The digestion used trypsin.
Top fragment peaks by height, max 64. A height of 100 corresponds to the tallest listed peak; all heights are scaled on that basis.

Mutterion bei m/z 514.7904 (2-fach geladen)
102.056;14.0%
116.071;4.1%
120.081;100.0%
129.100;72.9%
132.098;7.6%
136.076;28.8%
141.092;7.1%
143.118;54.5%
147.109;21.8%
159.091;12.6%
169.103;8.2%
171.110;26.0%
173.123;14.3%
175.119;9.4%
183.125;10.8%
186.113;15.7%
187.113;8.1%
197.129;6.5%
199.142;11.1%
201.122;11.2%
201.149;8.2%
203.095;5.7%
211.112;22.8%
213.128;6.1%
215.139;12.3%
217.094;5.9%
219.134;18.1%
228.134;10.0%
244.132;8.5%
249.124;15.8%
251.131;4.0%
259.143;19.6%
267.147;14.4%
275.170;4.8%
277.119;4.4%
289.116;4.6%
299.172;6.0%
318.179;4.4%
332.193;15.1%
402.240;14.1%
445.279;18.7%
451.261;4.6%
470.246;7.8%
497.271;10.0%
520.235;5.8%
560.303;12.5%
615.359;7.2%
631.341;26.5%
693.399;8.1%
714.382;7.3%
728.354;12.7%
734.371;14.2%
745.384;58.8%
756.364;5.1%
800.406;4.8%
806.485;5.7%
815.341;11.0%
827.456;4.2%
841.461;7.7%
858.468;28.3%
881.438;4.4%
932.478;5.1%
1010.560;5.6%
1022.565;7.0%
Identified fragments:
m/z 275.170: y2 +QK
m/z 332.193: y3 +G
m/z 445.279: y4 +L
m/z 560.303: y5 +D
m/z 631.341: y6 +A
m/z 745.384: y7 +N
m/z 858.468: y8 +L
m/z 728.354: y7-NH3
m/z 451.261: b5-H2O
m/z 143.118: a2
m/z 299.172: internal LNA
Hits:
1. GLLNADLGQK: 99%
PTMs: none
Monoisotopic mass: 1027.5662 Da
Mass error: +0.0 ppm
Share of listed intensity explained: 26%
Bonds covered: 7 of 9
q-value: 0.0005
Stretches of unproven order: G1-L2, Q9-K10